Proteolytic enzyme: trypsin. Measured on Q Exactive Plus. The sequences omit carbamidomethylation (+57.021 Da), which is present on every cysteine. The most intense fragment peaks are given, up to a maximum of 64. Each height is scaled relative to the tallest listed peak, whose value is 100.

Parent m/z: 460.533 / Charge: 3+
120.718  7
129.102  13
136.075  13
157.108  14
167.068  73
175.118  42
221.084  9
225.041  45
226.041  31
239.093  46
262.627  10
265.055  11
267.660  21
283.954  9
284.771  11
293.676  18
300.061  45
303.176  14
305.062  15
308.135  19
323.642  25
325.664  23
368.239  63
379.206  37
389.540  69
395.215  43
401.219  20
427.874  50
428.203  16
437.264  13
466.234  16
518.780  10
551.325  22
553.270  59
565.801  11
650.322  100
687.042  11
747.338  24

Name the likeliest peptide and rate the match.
{"KRT[Phospho]PS[Phospho]PSYQR": "confident, 99%"}

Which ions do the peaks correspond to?
650.322 (y5); 368.239 (b3-H3PO4); 553.270 (y4); 427.874 (prec-H3PO4+++); 175.118 (y1); 325.664 (y5++); 466.234 (y3); 157.108 (y1-H2O); 303.176 (y2); 136.075 (immonium Y)

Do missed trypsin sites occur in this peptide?
2; cleavage was missed after K1 and R2.

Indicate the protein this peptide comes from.
Zinc finger CCCH domain-containing protein 13 (ZC3H13, Q5T200), residues 352 to 361.

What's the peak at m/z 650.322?
The peak at m/z 650.322 belongs to y5, i.e. the last 5 residues (PSYQR), charge 1+.